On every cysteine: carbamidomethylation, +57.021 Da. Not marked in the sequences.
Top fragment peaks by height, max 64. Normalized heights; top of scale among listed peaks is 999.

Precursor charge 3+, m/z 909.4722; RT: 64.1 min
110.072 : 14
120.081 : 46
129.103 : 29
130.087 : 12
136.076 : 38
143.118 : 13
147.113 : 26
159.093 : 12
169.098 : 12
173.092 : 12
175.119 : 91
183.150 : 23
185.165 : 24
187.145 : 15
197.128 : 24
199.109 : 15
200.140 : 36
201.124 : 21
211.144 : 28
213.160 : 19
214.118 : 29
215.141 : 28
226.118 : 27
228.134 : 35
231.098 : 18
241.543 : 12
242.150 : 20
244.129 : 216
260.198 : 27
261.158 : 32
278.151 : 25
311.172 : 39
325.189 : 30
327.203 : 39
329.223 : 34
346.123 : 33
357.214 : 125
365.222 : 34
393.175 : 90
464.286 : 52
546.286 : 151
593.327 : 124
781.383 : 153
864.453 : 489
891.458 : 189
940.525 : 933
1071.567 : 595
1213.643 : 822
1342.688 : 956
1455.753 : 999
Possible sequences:
#1 SGVIVNITASEEAIEAAMPHIEGFLK - 90%
Modifications: none; Chemical formula: C121H196N30O39S; Bond coverage: 11 of 25; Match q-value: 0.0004; Protein: Presequence protease mitochondrial-type C-terminal domain-containing protein (PPAR00522_LOCUS9113, A0A7S0UYD4); Precursor neutral mass: 2725.395 Da; Order taken from the database: S1-V3, V5-E11, E12-A13, A16-M18, P19-I21, G23-F24
Fragment matches: imm(H) = 110.072 | imm(F) = 120.081 | y1-18 = 129.103 | y1-17 = 130.087 | y1 = 147.113 | internal TA = 173.092 | internal VI-28 = 185.165 | internal IT-28 = 187.145 | internal IT-18 = 197.128 | internal NI-28 = 200.140 | internal VI = 213.160 | internal VN = 214.118 | internal IT = 215.141 | b3-18 = 226.118 | internal NI = 228.134 | b3 = 244.129 | y2 = 260.198 | internal FL = 261.158 | internal IVN = 327.203 | internal SEE = 346.123 | b4 = 357.214 | y4 = 464.286 | y5 = 593.327 | y8 = 940.525 | b11 = 1071.567 | y11 = 1213.643 | y12 = 1342.688 | y13 = 1455.753

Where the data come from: The specimen is from Polytomella sp. SAG 198.80. Conditions of this sample: strain: SAG 198.80; material: cells; medium: HBP medium with butyrate (1 gC/L); time: exponential growth phase. Protease: trypsin. Spectra from Q Exactive HF.